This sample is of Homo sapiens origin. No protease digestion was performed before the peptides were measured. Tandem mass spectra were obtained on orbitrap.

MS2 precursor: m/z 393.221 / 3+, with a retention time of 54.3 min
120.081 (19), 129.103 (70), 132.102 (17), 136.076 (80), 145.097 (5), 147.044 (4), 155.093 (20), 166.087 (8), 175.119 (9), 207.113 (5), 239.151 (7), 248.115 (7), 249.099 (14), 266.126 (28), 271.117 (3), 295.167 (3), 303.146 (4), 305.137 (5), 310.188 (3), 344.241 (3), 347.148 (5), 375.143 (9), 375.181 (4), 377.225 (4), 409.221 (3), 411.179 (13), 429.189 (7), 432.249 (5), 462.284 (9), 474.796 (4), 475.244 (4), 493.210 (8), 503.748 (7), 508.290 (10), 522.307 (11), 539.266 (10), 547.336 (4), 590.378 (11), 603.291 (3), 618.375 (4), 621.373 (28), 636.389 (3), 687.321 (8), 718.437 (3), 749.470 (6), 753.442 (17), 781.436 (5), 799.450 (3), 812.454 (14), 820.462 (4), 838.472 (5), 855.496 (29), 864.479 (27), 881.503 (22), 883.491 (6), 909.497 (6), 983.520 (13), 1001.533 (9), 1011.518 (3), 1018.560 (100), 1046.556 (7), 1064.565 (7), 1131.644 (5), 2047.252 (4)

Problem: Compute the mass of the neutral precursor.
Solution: Neutral mass: 1176.641 Da; formula: (m/z − 1.00728) × 3.

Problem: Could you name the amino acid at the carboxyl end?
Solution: Leucine or isoleucine, symbol L/I.

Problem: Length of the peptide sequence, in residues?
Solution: Residues: 9.

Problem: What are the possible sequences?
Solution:
1. HQYKVRAYI: 99%

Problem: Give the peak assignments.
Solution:
- 132.10: y1
- 295.17: y2
- 522.31: y4
- 621.37: y5
- 749.47: y6
- 266.13: b2
- 429.19: b3
- 812.45: b6
- 883.49: b7
- 1046.56: b8
- 248.12: b2-H2O
- 249.10: b2-NH3
- 411.18: b3-H2O
- 855.50: a7
- 1018.56: a8
- 547.34: internal-YKVR
- 136.08: imm Y

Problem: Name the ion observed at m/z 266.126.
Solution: The ion b2 accounts for m/z 266.126: the first 2 residues (HQ), charge 1+.